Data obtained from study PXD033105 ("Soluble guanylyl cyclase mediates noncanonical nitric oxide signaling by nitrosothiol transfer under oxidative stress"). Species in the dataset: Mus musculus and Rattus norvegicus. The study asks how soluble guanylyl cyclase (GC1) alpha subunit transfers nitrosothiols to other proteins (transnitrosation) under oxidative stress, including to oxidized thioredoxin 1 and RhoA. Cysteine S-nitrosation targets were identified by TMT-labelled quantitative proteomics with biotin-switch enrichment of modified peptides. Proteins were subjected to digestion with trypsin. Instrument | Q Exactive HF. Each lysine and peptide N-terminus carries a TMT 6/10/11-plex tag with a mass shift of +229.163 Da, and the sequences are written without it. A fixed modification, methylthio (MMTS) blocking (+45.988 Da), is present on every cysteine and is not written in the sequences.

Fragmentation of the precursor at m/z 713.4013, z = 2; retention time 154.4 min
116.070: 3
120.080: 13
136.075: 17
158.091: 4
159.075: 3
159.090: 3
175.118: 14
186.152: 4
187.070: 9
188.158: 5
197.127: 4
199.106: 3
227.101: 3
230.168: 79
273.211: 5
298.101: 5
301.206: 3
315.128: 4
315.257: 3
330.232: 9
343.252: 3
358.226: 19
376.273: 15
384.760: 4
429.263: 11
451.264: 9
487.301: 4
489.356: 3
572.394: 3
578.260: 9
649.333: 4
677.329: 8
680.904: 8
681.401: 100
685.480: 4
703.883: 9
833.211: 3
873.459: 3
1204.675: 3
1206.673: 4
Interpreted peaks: [(681.40, "precursor-CH4SO^2+"), (230.17, "whole tag"), (358.23, "b1"), (376.27, "y1"), (429.26, "b2"), (330.23, "a1"), (578.26, "b3"), (677.33, "b4"), (685.48, "y4-CH4SO"), (649.33, "a4"), (572.39, "y3-CH4SO"), (489.36, "y2")]
Best hit: QACVLM(ox)IK
Posterior probability: 0.99
Modified residues: oxidation on M6 | Chemical formula: C56[13C]8H114N12[15N]2O15S3 | Calculated mass: 1424.7959 Da | Bond coverage: 6 of 7 | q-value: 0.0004 | Neutral mass: 1424.788 Da